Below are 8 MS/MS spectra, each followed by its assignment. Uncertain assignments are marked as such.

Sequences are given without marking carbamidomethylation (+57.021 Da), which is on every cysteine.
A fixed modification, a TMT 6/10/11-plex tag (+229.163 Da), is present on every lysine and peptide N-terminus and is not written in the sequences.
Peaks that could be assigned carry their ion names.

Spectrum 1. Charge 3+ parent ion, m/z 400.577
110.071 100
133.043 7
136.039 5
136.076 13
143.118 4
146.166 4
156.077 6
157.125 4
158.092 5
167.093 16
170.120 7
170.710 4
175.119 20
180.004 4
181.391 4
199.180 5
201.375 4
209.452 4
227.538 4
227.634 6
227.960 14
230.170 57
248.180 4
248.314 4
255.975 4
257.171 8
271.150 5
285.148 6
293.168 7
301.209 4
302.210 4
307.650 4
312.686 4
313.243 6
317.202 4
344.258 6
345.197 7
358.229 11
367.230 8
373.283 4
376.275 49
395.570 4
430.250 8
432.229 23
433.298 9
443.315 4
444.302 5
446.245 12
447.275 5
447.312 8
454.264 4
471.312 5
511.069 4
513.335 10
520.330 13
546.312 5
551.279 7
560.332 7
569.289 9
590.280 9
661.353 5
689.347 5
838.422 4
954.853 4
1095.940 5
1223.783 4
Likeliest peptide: unidentified

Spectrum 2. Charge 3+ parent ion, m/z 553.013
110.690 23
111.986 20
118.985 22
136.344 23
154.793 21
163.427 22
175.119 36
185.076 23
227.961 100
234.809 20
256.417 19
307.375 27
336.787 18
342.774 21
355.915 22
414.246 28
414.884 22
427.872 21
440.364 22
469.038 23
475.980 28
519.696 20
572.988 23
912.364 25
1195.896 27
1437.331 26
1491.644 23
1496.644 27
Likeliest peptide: unassigned

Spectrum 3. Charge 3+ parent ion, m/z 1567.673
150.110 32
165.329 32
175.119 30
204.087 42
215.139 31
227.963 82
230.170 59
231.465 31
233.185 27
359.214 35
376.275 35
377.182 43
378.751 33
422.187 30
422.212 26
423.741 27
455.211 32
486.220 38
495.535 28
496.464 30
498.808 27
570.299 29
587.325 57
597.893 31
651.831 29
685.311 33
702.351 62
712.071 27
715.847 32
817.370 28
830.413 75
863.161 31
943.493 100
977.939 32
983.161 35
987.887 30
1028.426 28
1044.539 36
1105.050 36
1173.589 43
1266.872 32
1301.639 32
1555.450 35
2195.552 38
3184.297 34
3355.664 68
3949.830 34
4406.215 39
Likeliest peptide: not identified

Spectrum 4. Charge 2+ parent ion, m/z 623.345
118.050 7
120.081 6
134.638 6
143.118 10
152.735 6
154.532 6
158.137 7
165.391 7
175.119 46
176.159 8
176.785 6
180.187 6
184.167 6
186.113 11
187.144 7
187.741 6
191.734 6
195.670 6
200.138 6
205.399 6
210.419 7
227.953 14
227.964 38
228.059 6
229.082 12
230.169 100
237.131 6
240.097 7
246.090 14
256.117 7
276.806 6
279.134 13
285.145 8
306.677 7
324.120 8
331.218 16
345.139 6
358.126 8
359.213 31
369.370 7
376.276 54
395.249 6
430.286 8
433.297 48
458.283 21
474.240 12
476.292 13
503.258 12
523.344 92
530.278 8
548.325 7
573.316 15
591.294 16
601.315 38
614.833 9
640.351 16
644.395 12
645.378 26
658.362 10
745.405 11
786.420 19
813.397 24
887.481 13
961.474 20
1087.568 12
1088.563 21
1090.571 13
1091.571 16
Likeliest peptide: no peptide assigned

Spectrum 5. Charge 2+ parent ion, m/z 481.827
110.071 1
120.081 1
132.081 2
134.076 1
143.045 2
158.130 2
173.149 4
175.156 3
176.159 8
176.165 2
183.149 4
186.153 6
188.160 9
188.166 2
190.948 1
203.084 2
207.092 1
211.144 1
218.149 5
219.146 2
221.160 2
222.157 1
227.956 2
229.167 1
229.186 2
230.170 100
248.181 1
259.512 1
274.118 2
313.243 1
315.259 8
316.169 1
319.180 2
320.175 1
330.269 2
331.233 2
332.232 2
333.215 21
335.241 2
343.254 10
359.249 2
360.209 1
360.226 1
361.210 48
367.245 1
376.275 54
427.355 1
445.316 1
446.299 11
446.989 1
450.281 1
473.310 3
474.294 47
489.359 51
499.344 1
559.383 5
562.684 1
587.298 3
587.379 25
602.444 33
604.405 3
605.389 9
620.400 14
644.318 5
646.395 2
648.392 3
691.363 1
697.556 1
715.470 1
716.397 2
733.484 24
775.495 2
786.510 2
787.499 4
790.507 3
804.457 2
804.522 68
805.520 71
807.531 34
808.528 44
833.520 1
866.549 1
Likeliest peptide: no reliable match

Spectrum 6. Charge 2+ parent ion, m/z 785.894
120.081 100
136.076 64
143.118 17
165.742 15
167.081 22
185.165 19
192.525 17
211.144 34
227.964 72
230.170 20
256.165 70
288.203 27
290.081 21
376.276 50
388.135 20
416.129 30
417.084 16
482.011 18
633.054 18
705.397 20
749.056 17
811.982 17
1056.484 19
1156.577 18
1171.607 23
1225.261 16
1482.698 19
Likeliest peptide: no reliable match

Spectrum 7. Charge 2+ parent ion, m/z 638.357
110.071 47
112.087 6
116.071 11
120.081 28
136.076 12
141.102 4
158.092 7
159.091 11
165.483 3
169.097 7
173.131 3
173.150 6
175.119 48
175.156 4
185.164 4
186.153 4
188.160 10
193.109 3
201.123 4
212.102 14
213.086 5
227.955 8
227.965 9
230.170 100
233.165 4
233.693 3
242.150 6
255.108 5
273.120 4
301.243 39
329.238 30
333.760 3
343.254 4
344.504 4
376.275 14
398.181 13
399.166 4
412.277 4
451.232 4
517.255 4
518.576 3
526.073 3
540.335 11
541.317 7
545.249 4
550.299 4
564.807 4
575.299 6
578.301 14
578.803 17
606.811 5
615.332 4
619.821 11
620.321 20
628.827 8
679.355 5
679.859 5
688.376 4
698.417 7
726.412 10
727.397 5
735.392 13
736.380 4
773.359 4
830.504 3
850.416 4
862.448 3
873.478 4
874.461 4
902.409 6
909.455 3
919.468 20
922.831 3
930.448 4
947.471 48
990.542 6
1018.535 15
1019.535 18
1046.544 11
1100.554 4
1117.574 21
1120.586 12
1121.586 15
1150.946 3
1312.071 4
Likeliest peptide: unassigned

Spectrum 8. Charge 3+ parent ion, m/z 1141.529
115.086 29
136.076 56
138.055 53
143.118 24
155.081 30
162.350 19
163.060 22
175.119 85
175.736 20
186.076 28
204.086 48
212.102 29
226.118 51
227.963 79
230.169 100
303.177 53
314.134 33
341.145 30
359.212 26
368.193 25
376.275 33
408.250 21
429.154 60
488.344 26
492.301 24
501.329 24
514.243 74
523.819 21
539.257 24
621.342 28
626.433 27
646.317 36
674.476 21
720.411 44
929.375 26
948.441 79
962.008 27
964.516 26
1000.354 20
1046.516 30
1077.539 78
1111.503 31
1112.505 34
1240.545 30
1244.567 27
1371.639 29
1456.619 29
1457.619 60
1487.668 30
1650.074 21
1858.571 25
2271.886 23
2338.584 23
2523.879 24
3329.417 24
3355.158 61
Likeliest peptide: not identified

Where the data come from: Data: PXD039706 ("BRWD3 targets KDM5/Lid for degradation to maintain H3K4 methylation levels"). The specimen is from Drosophila melanogaster. Conditions of this sample: material: embryos; time: 18-24 h after egg laying; extract: anti-HA immunoprecipitation; mixed conditions: BRWD3-HA IP and Oregon-R control IP, 3 replicates each. Digestion of the proteins employed trypsin. The instrument was Orbitrap Fusion, and the fragmentation method was HCD.